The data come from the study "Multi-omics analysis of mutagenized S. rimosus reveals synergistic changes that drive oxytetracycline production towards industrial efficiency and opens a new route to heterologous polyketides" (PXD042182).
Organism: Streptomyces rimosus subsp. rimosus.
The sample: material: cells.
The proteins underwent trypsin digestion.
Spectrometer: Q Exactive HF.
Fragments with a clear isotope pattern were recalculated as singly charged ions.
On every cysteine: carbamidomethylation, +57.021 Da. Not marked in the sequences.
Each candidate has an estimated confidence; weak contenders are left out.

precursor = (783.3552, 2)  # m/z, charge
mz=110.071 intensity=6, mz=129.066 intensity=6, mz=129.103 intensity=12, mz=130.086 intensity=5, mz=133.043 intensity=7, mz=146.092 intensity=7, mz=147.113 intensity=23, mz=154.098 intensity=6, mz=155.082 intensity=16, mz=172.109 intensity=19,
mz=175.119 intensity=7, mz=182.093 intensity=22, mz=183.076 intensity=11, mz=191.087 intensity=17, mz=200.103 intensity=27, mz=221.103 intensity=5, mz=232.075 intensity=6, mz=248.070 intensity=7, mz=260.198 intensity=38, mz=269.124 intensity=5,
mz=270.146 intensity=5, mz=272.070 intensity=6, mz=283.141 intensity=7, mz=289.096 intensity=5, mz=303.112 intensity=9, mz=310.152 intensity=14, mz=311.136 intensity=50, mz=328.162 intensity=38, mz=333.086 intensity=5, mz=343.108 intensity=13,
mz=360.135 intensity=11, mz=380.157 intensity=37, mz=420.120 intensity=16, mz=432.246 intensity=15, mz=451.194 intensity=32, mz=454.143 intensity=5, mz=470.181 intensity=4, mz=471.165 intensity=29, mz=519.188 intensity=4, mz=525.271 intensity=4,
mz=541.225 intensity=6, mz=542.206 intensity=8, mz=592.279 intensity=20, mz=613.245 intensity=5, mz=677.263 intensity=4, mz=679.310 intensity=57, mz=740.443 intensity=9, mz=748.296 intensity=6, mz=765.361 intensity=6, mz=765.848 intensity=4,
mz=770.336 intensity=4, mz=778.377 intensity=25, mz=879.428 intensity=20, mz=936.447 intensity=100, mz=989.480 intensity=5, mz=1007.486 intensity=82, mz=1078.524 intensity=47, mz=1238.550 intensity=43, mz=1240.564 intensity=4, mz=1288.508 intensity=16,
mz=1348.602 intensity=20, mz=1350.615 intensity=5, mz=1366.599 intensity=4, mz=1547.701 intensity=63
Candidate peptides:
1. QAQCAAGTVSCGDIK: 99%
Chemical formula: C61H104N20O24S2; Precursor mass error: -1.0 ppm; Explained intensity: 74%; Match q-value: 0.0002; Protein match: GlcNAc-binding protein A (gbpA1, A0ABY3YUR7); Location: 41-55; Organism: Streptomyces rimosus
Fragment matches: 129.066 (internal-AG), 129.103 (y1-H2O), 130.086 (y1-NH3), 133.043 (immonium C(cam)), 147.113 (y1), 172.109 (a2), 182.093 (b2-H2O), 183.076 (b2-NH3), 200.103 (b2), 232.075 (internal-CA), 248.070 (internal-SC), 260.198 (y2), 289.096 (internal-QC), 303.112 (internal-CAA), 310.152 (b3-H2O), 311.136 (b3-NH3), 328.162 (b3), 333.086 (internal-CGD), 360.135 (internal-AQC), 420.120 (internal-SCGD), 432.246 (y4), 470.181 (b4-H2O), 471.165 (b4-NH3), 541.225 (b5-H2O), 542.206 (b5-NH3), 592.279 (y5), 613.245 (b6-NH3), 679.310 (y6), 778.377 (y7), 879.428 (y8), 936.447 (y9), 989.480 (y10-H2O), 1007.486 (y10), 1078.524 (y11), 1238.550 (y12), 1288.508 (b13-H2O), 1348.602 (y13-H2O)